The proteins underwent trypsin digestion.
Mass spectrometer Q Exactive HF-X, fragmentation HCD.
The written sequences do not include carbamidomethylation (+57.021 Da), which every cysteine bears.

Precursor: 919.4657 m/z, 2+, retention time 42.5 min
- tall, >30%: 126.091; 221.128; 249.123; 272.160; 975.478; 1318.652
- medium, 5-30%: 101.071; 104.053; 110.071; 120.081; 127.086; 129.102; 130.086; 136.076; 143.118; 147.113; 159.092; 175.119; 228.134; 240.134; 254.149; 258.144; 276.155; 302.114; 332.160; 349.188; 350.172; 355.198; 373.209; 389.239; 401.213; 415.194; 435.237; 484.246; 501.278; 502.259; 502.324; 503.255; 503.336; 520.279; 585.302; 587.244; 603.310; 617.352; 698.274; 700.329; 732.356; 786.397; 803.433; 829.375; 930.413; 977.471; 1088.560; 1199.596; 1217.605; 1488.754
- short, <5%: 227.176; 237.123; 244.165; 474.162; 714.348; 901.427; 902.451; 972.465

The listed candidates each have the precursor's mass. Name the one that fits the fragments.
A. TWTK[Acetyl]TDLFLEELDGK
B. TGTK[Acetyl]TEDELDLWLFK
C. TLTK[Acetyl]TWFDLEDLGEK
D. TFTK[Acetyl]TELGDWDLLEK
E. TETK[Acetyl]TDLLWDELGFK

D

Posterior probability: 99%
Peak annotations: 120.081 -> Imm-F, 126.091 -> Imm-K(ac)-NH3, 129.102 -> y1-H2O, 130.086 -> y1-NH3, 143.118 -> Imm-K(ac), 147.113 -> y1, 159.092 -> Imm-W, 221.128 -> a2, 227.176 -> internal LL, 244.165 -> internal TK[Acetyl]-CO, 249.123 -> b2, 254.149 -> internal TK[Acetyl]-H2O, 258.144 -> y2-H2O, 272.160 -> internal TK[Acetyl], 276.155 -> y2, 302.114 -> internal DW, 332.160 -> b3-H2O, 350.172 -> b3, 355.198 -> internal TK[Acetyl]T-H2O, 373.209 -> internal TK[Acetyl]T, 389.239 -> y3, 474.162 -> internal GDWD, 502.324 -> y4, 503.255 -> b4-NH3, 520.279 -> b4, 603.310 -> b5-H2O, 617.352 -> y5, 732.356 -> b6-H2O, 786.397 -> y6-NH3, 803.433 -> y6, 901.427 -> y7-NH3, 975.478 -> y8, 1088.560 -> y9, 1199.596 -> y10-H2O, 1217.605 -> y10, 1318.652 -> y11, 1488.754 -> y12